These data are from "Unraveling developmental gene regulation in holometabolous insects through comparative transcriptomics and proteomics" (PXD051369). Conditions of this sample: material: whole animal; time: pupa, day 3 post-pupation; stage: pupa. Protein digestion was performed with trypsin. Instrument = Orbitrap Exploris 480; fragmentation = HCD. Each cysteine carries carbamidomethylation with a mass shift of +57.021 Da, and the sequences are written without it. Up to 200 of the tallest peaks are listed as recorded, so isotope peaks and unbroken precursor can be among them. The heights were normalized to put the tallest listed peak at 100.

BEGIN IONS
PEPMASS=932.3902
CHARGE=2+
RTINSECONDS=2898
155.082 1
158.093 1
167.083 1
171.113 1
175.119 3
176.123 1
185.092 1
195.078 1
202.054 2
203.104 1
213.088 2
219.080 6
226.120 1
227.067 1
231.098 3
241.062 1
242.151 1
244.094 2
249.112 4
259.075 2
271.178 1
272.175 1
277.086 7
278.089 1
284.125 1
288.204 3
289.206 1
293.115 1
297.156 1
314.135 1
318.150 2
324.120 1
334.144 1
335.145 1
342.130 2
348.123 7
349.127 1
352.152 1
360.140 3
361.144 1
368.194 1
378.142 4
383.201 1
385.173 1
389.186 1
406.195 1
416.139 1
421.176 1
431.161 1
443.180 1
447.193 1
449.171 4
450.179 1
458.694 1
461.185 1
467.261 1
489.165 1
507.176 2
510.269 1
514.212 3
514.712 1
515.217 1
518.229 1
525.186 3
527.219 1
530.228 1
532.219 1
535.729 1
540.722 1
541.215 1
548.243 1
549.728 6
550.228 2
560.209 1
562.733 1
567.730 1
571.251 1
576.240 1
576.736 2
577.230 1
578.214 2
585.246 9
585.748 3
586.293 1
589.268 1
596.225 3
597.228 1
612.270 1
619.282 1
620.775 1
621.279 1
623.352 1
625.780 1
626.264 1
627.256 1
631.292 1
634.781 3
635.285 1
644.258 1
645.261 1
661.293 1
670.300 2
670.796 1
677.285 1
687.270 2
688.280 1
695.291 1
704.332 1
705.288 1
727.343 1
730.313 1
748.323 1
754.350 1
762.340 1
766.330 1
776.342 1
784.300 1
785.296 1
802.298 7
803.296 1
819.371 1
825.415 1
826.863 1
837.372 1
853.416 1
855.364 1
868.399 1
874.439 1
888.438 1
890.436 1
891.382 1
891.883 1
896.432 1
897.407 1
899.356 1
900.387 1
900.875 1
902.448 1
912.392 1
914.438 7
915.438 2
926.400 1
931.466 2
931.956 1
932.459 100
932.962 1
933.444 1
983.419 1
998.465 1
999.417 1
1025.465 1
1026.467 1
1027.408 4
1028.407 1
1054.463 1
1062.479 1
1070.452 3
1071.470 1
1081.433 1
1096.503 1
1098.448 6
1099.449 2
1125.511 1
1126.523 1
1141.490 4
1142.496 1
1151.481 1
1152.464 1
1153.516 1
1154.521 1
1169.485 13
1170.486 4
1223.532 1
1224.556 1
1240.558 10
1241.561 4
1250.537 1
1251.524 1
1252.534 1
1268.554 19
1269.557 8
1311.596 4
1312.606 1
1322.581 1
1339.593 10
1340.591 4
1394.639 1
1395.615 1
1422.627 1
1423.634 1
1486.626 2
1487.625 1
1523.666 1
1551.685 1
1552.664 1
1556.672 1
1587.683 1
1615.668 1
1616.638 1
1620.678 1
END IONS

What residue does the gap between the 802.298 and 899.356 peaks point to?
Difference 97.058, in line with proline (P) (residue mass 97.053).

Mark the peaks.
171.113: internal-AV, 185.092: internal-DP-CO, 213.088: internal-DP, 219.080: internal-AM(+15.99), 226.120: internal-PQ, 227.067: b2-NH3, 231.098: y2-H2O, 242.151: internal-AAV, 244.094: b2, 249.112: y2, 259.075: internal-M(+15.99)E-H2O, 277.086: internal-M(+15.99)E, 278.089: internal-M(+15.99)E iso1, 297.156: internal-PQA, 318.150: internal-VAM(+15.99), 348.123: internal-AM(+15.99)E, 349.127: internal-AM(+15.99)E iso1, 360.140: y3-H2O, 361.144: y3-H2O iso1, 368.194: internal-PQAA, 389.186: internal-AVAM(+15.99), 416.139: b4, 447.193: internal-VAM(+15.99)E, 449.171: internal-AM(+15.99)ET, 450.179: internal-AM(+15.99)ET iso1, 467.261: internal-PQAAV, 507.176: y4-H2O, 514.212: b9++, 514.712: b9++ iso1, 515.217: b9++ iso2, 525.186: y4, 540.722: b10-H2O++, 541.215: b10-NH3++, 549.728: b10++, 550.228: b10++ iso1, 576.240: b11-H2O++, 576.736: b11-NH3++, 578.214: y5-H2O, 585.246: b11++, 585.748: b11++ iso1, 596.225: y5, 597.228: y5 iso1, 625.780: b12-H2O++, 626.264: b12-NH3++, 631.292: y6-CH4SO, 634.781: b12++, 635.285: b12++ iso1, 661.293: b13-H2O++, 670.300: b13++, 670.796: b13++ iso1, 677.285: y6-H2O, 687.270: b6, 695.291: y6, 748.323: y7-H2O, 766.330: y7, 802.298: b7, 803.296: b7 iso1, 837.372: y8, 899.356: b8, 900.387: parent-CH4SO++, 999.417: a9, 1027.408: b9, 1028.407: b9 iso1, 1062.479: y10, 1070.452: a10, 1098.448: b10, 1099.449: b10 iso1, 1141.490: a11, 1142.496: a11 iso1, 1151.481: b11-H2O, 1152.464: b11-NH3, 1169.485: b11, 1170.486: b11 iso1, 1240.558: a12, 1241.561: a12 iso1, 1250.537: b12-H2O, 1251.524: b12-NH3, 1252.534: b12-NH3 iso1, 1268.554: b12, 1269.557: b12 iso1, 1311.596: a13, 1312.606: a13 iso1, 1339.593: b13, 1340.591: b13 iso1, 1422.627: b14-CH4SO, 1423.634: b14-CH4SO iso1, 1486.626: b14, 1487.625: b14 iso1, 1587.683: a15, 1615.668: b15, 1620.678: y15

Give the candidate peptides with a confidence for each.
DQGDDRDPQAAVAM(+15.99)ETE
Estimated confidence: 99%

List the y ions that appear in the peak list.
y2, y4, y5, y6, y7, y8, y10 and y15.

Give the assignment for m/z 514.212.
The ion b9++ accounts for m/z 514.212: the first 9 residues (DQGDDRDPQ), charge 2+.